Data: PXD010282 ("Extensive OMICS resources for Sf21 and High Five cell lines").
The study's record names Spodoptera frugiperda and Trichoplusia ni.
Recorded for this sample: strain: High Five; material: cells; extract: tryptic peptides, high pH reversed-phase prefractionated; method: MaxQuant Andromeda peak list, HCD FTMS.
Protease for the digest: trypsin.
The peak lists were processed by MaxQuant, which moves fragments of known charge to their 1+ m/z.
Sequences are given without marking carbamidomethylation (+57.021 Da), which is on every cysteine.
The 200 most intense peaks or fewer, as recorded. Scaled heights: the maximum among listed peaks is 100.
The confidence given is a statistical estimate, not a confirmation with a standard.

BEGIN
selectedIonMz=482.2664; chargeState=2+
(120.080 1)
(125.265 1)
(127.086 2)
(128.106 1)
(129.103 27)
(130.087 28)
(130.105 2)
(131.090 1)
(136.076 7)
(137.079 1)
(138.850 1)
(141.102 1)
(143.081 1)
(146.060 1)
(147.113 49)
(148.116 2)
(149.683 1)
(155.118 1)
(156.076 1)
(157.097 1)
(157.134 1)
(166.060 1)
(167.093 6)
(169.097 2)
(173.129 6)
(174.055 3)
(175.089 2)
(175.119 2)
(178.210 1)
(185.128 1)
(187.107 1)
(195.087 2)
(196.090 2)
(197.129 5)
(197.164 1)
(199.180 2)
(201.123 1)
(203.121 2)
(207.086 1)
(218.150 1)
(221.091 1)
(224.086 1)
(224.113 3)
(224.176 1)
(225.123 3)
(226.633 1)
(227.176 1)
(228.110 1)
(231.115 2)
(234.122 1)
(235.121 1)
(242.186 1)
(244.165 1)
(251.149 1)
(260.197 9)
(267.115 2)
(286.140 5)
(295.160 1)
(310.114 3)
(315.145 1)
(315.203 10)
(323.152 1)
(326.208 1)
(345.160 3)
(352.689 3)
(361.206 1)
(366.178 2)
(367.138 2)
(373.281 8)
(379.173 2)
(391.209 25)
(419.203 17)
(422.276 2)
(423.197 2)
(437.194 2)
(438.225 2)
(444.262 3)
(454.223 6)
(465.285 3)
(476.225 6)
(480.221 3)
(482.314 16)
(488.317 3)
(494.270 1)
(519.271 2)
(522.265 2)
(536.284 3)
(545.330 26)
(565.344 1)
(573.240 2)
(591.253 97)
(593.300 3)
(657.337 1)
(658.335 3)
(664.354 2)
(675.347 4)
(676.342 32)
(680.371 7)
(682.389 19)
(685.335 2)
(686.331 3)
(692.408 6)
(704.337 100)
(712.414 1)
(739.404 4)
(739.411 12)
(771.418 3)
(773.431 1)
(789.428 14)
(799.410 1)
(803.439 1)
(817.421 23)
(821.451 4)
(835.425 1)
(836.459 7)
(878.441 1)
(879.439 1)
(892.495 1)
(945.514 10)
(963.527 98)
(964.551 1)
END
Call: [Gln->pyro-Glu]-QLGHGDLIK (prob. 0.99)
Chemical formula: C43H70N12O13
Protein match: Glutathione synthetase (LOC113494305, A0A7E5VJC9)
Protein's organism: Trichoplusia ni
Residues whose order the peaks leave open: Q1-L2
Assignments: y1+ at 147.113, y2+ at 260.197, y3+ at 373.281, y5+ at 545.330, y6+ at 682.389, y7+ at 739.411, b2+ at 225.123, b4+ at 419.203, b5+ at 476.225, b6+ at 591.253, b7+ at 704.337, b8+ at 817.421, y1-H2O+ at 129.103, y1-NH3+ at 130.087, y2-H2O+ at 242.186, y7-H2O++ at 361.206, b6-H2O+ at 573.240, b7-H2O+ at 686.331, b8-H2O+ at 799.410, a2+ at 197.129, a4+ at 391.209, a7+ at 676.342, a8+ at 789.428, precursor+ at 963.527, internal GH-CO at 167.093, internal GH at 195.087, internal LI-CO at 199.180, internal LI at 227.176, internal GDL at 286.140, internal HGD at 310.114, internal GHGD at 367.138, internal HGDL at 423.197, y1-H2O+ M+1 at 130.105, y1-NH3+ M+1 at 131.090, y1+ M+1 at 148.116